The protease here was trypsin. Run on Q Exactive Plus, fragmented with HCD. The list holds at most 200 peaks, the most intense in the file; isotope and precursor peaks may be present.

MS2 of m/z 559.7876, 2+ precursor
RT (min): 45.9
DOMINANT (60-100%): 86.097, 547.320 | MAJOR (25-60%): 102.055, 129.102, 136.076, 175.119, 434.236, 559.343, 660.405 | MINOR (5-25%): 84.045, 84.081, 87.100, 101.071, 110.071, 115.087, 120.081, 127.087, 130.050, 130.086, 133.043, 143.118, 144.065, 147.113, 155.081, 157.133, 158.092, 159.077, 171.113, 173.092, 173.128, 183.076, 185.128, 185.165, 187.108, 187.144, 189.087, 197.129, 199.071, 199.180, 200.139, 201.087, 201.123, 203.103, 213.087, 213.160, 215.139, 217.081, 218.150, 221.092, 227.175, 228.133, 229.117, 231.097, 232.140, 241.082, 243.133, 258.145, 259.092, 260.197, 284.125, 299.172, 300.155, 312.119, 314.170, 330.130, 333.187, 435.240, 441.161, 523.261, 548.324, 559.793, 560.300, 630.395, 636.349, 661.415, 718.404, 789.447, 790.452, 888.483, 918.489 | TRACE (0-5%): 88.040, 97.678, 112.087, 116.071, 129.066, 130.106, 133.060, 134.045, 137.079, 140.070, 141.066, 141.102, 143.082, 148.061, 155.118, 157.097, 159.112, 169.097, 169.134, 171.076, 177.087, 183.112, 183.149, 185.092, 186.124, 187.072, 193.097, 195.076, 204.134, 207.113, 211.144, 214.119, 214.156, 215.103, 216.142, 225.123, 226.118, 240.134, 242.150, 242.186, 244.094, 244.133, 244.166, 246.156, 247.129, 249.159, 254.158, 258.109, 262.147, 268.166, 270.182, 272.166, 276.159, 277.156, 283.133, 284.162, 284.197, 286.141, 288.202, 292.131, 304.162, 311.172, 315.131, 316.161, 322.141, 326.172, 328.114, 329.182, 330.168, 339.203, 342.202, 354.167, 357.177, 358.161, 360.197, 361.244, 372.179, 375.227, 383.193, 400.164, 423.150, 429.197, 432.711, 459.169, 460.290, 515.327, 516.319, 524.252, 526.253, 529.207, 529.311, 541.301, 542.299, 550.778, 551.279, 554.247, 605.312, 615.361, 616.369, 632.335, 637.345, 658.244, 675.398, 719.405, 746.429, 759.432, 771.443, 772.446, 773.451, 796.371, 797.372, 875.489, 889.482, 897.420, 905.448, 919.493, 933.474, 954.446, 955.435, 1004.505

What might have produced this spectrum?
EAEEILTSAR
Est. probability: 99%
Not ruled out: none

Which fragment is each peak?
  175.119 y1+
  246.156 y2+
  333.187 y3+
  434.236 y4+
  547.320 y5+
  660.405 y6+
  789.447 y7+
  918.489 y8+
  201.087 b2+
  330.130 b3+
  459.169 b4+
  158.092 y1-NH3+
  316.161 y3-NH3+
  529.311 y5-H2O+
  771.443 y7-H2O+
  183.076 b2-H2O+
  312.119 b3-H2O+
  441.161 b4-H2O+
  554.247 b5-H2O+
  102.055 a1+
  173.092 a2+
  550.778 precursor-H2O++
  354.167 internal EEI-H2O
  372.179 internal EEI
  84.045 imm(E-H2O)
  86.097 imm(L/I)
  112.087 imm(R-NH3)
  87.100 imm(L/I) isotope
  435.240 y4+ isotope
  548.324 y5+ isotope
  551.279 precursor-H2O++ isotope
  772.446 y7-H2O+ isotope
  773.451 y7-H2O+ 2nd isotope
  790.452 y7+ isotope
  919.493 y8+ isotope

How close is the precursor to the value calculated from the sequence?
A theoretical m/z of 559.7880 puts the error at -0.8 ppm.

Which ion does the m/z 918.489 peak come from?
Assignment for m/z 918.489: y8+, i.e. the last 8 residues (EEILTSAR), charge 1+.